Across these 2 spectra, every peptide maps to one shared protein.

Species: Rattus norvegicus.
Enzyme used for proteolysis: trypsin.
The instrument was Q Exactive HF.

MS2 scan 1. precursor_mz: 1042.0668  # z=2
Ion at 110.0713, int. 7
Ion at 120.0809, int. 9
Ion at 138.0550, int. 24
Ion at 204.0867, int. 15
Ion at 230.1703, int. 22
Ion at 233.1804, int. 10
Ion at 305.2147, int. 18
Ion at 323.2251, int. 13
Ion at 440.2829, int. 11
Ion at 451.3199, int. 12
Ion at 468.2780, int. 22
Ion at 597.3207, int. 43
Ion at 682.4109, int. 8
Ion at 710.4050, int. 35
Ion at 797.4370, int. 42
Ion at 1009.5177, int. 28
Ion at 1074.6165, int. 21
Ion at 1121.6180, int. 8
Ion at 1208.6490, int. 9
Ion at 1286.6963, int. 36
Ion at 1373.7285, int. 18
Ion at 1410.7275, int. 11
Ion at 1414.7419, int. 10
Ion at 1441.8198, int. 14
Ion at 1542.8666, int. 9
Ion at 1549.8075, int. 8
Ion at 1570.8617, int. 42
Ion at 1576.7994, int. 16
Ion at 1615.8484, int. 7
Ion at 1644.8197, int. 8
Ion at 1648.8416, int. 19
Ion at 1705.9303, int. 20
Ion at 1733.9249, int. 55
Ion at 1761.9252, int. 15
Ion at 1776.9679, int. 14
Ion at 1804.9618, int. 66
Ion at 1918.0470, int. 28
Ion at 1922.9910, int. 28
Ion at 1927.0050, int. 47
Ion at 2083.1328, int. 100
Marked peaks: [(1074.6165, "y6"), (1286.6963, "y8 +PD"), (1373.7285, "y9 +S"), (1615.8484, "y11 +EI"), (468.2780, "b1 +(+304.21)-Y"), (597.3207, "b2 +E"), (710.4050, "b3 +I"), (797.4370, "b4 +S"), (1009.5177, "b6 +PD"), (1441.8198, "b7 +K(+304.21)"), (1570.8617, "b8 +E"), (1733.9249, "b9 +Y"), (1804.9618, "b10 +A"), (1918.0470, "b11 +L"), (440.2829, "a1"), (682.4109, "a3"), (1542.8666, "a8"), (1705.9303, "a9"), (1776.9679, "a10"), (2083.1328, "precursor"), (120.0809, "Imm-F"), (305.2147, "tag ion")]
Peptide call: (+304.21)-YEISPDK(+304.21)EYALF [99%]

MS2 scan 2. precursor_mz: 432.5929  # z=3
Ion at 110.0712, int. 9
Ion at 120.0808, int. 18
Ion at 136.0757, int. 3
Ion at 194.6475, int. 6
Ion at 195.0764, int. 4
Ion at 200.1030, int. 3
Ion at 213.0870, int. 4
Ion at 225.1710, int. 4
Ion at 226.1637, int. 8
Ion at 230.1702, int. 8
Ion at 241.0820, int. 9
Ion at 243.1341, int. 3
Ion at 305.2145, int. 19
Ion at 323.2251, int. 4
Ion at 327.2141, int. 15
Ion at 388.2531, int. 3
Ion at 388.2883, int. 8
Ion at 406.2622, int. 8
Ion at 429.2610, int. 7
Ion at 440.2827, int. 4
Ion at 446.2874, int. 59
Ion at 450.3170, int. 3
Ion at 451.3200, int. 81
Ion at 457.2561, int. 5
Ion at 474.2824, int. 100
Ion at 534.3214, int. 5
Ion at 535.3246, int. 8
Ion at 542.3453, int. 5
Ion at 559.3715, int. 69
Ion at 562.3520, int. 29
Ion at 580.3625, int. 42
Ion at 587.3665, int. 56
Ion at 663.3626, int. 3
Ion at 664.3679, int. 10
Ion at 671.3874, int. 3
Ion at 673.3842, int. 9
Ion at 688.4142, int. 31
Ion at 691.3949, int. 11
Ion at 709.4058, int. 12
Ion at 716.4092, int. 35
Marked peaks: [(451.3200, "y1 +K(+304.21)"), (226.1637, "y1++"), (580.3625, "y2 +E"), (709.4058, "y3 +E"), (327.2141, "b3 +RLG"), (474.2824, "b4 +F"), (587.3665, "b5 +L"), (716.4092, "b6 +E"), (562.3520, "y2-H2O"), (691.3949, "y3-H2O"), (457.2561, "b4-NH3"), (446.2874, "a4"), (559.3715, "a5"), (688.4142, "a6"), (243.1341, "internal-LE"), (120.0808, "Imm-F"), (305.2145, "tag ion")]
Peptide call: RLGFLEEK(+304.21) [99%]

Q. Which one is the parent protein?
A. A-type potassium channel modulatory protein DPP6 (Dpp6, P46101).

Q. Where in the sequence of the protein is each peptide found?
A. YEISPDKEYALF (186-197), RLGFLEEK (673-680).

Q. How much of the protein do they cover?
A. Coverage = 20/859 residues = 2%.